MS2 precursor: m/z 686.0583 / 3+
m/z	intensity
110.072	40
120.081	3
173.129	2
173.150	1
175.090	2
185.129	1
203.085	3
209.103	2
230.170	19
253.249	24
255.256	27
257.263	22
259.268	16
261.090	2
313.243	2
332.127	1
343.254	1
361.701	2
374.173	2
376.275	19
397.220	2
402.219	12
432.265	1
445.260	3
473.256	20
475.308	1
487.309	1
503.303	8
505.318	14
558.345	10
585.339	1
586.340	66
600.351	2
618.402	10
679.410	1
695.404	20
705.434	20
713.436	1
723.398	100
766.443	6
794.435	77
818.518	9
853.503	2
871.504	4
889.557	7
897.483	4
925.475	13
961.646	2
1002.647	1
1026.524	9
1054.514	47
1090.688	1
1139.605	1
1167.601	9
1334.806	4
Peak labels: {"b5": 723.398, "b6": 794.435, "b4": 586.340, "b8": 1054.514, "imm(H)": 110.072, "b3": 473.256, "a5": 695.404, "y4": 705.434, "tag ion": 230.170, "y1": 376.275, "y2": 505.318, "b7": 925.475, "b2": 402.219, "a4": 558.345, "y3": 618.402, "y5": 818.518, "b9": 1167.601, "a8": 1026.524, "y6": 889.557, "a6": 766.443, "a7": 897.483, "a3": 445.260, "internal AM": 203.085, "internal ME": 261.090, "internal HA": 209.103, "internal AM-CO": 175.090, "internal MEL": 374.173, "y7": 1002.647, "y2-H2O": 487.309, "internal AME": 332.127, "a9": 1139.605, "internal AL": 185.129}
Peptide call: (tmt)-GDALHAMELALSLEK(tmt) (confidence 0.99)
PTMs: a TMT 6/10/11-plex tag on the N-terminus and a TMT 6/10/11-plex tag on K15
Molecular formula: C85[13C]8H156N20[15N]2O27S
Theoretical neutral mass: 2055.1440 Da
Precursor error: +4.4 ppm
Intensity explained: 81%
Order not fixed by the main ion series: G1-D2

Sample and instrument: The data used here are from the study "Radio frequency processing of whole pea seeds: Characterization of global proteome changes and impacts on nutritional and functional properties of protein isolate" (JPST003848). Organism: Lathyrus oleraceus subsp. oleraceus. Sample details: material: seed protein isolate. Digestion: trypsin. Spectrometer: Q Exactive.